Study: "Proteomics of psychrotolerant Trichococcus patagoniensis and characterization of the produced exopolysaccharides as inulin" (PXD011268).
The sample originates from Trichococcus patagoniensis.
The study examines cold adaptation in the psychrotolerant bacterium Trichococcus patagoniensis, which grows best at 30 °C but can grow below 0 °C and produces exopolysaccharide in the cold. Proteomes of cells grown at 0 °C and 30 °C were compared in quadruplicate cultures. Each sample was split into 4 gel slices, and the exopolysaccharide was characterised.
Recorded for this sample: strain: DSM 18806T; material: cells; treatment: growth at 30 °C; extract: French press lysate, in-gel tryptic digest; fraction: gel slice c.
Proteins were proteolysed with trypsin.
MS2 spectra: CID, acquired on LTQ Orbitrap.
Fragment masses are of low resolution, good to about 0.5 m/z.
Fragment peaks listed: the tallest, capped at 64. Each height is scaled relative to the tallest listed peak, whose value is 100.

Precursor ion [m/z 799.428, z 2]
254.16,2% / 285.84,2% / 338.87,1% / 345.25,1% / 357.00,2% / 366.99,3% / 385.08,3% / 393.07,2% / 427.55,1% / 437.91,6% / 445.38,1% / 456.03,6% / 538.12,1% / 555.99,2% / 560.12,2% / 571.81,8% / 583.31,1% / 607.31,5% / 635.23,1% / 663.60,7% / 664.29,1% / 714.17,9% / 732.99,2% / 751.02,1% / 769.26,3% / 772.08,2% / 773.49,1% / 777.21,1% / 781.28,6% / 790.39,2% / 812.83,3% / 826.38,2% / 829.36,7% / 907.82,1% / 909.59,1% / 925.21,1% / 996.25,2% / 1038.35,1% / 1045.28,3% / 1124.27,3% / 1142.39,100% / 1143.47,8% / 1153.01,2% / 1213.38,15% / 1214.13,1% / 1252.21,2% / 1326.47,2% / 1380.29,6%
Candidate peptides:
  AVTLAPSEGPDDVKAK, probability 99%
PTMs: none | Elemental formula: C69H116N18O25 | Calculated mass: 1596.8359 Da | Share of listed intensity explained: 81% | Cleavages seen: 9 of 15 | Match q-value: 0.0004 | Measured neutral mass: 1596.841 Da
Identified fragments: y8 = 829.36; y10 = 1045.28; y11 = 1142.39; y11(2+) = 571.81; y12 = 1213.38; y12(2+) = 607.31; y13 = 1326.47; y13(2+) = 663.60; y14(2+) = 714.17; b4 = 385.08; b5 = 456.03; b8 = 769.26; b9 = 826.38; b11 = 1038.35; b14 = 1380.29; y11-H2O = 1124.27; b3-H2O = 254.16; b4-H2O = 366.99; b5-H2O = 437.91; a4 = 357.00; y11 isotope = 1143.47